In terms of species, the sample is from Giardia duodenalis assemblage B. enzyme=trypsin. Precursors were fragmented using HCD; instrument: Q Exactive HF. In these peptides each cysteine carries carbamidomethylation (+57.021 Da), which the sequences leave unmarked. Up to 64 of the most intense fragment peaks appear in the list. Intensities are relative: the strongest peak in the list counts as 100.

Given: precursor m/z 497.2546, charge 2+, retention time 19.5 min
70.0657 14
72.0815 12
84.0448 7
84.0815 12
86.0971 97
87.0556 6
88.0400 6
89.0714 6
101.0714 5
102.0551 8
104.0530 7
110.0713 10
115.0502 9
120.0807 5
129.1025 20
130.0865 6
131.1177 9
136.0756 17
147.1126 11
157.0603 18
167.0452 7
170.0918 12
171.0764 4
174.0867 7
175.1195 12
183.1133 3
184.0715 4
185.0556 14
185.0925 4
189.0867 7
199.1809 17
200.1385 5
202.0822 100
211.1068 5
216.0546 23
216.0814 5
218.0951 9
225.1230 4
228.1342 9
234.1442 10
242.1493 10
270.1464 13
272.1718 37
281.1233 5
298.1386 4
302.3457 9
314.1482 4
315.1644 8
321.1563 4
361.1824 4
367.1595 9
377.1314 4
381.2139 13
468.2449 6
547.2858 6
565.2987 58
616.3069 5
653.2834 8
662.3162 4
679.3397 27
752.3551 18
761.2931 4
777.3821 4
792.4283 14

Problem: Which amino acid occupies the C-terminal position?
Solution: Residue: lysine (K).

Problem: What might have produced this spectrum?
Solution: SNINPSFSK
Assignment confidence: 0.99

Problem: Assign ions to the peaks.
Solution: 147.1126 [y1], 234.1442 [y2], 381.2139 [y3], 468.2449 [y4], 565.2987 [y5], 679.3397 [y6], 792.4283 [y7], 202.0822 [b2], 315.1644 [b3], 129.1025 [y1-H2O], 130.0865 [y1-NH3], 547.2858 [y5-H2O], 662.3162 [y6-NH3], 184.0715 [b2-H2O], 185.0556 [b2-NH3], 298.1386 [b3-NH3], 174.0867 [a2], 185.0925 [PS internal], 200.1385 [NI-CO internal], 228.1342 [NI internal], 70.0657 [imm(P)], 84.0815 [imm(K-NH3)], 86.0971 [imm(L/I)], 87.0556 [imm(N)], 120.0807 [imm(F)]

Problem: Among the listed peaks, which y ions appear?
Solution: y1, y2, y3, y4, y5, y6 and y7.

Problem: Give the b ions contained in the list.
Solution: b2 and b3.

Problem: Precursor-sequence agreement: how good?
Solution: Error in ppm: +1.9 (calculated m/z 497.2536).

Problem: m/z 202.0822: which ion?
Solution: The signal at m/z 202.0822 is annotated b2: the first 2 residues (SN), charge 1+.